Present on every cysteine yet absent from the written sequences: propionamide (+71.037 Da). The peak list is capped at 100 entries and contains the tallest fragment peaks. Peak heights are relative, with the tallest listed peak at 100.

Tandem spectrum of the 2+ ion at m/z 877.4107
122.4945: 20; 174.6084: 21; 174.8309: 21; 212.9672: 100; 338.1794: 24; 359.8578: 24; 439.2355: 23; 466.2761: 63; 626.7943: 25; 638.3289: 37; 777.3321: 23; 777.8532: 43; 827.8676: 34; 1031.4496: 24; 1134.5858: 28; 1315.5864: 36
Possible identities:
#1 VTHTGQVYDDGDYRK (prob. 0.90)
Modifications: none
Formula: C75H112N22O27
Calculated mass: 1752.8067 Da
Precursor mass error: +0.1 ppm
Bonds covered: 6 of 14
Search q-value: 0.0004
Organism: Bos taurus
Order taken from the database: T2-H3, G5-V7, Y8-D10, G11-D12, Y13-K15
Ions assigned:
338.1794,b3+
439.2355,b4+
466.2761,y3+
638.3289,y5+
827.8676,y14++
1031.4496,y8+
1315.5864,y11+

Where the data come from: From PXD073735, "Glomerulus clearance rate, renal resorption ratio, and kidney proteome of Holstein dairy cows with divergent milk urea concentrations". Species: Bos taurus. Sample details: strain: German Holstein; material: kidney cortex and medulla; medium: total mixed ration, 15% crude protein. Digestion enzyme: trypsin. Mass spectrometer: Q Exactive HF.